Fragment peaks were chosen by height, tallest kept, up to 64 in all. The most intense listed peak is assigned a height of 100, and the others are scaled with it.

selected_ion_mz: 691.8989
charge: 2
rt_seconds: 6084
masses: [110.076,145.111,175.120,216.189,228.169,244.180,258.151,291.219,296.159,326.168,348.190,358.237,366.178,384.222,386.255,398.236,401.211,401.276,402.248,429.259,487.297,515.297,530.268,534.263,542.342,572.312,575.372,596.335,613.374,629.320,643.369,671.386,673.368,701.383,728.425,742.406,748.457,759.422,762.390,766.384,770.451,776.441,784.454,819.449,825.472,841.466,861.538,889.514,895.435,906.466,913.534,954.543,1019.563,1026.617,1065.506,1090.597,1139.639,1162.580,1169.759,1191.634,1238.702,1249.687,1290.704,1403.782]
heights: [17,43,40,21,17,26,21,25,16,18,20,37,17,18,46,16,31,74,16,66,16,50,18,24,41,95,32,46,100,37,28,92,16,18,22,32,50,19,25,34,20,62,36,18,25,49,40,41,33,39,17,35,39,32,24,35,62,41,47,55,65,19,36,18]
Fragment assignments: 175.120 = y1 | 613.374 = y5 | 742.406 = y6 | 841.466 = y7 | 954.543 = y8 | 1139.639 = y10 | 244.180 = b1 | 429.259 = b3 | 542.342 = b4 | 770.451 = b6 | 596.335 = y5-17 | 326.168 = int. VEP | 398.236 = int. NALV | 145.111 = cleaved tag
Rank 1: (+144.10)-VNALVEPDLIR (99%)
Formula: C59[13C]3H107N16[15N]O18 | Calculated monoisotopic mass: 1381.8051 Da | Precursor mass error: -15.8 ppm | Matched intensity: 26% | Backbone bonds with an ion: 6 of 10 | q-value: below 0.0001 | Observed mass: 1381.783 Da | Order not fixed by the main ion series: N2-A3, P7-I10

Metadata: The specimen is from Acidithiobacillus ferrooxidans ATCC 53993. Sample details: strain: ATCC 53993; material: cells; itraq mix: control (114), adapted to 100 mM CdSO4 (115), 60 min shock in 75 mM CdSO4 (116). Digestion was done with trypsin. The mass spectrometer used for acquisition was TripleTOF 5600.